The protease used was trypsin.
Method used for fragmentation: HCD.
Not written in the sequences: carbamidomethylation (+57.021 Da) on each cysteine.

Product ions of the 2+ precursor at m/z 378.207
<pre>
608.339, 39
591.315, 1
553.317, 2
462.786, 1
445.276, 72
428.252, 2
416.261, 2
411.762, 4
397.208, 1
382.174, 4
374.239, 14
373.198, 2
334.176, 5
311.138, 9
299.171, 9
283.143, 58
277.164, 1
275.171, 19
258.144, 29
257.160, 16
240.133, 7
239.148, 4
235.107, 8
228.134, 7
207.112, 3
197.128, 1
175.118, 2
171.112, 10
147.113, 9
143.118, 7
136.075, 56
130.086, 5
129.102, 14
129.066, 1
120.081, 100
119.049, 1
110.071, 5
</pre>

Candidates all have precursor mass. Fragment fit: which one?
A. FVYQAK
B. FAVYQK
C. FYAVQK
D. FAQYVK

C
The b and y ions that match come to 2 for A, 3 for B, 7 for C and 2 for D.

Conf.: 0.99
Marked peaks:
immonium F: 120.081
y1-H2O+: 129.102
y1-NH3+: 130.086
immonium Y: 136.075
internal-AV-CO: 143.118
y1+: 147.113
internal-AV: 171.112
internal-YA-CO: 207.112
internal-VQ: 228.134
internal-YA: 235.107
y2-H2O+: 257.160
y2-NH3+: 258.144
y2+: 275.171
a2+: 283.143
internal-AVQ: 299.171
b2+: 311.138
internal-YAV: 334.176
y3+: 374.239
b3+: 382.174
y4-NH3+: 428.252
y4+: 445.276
y5-NH3+: 591.315
y5+: 608.339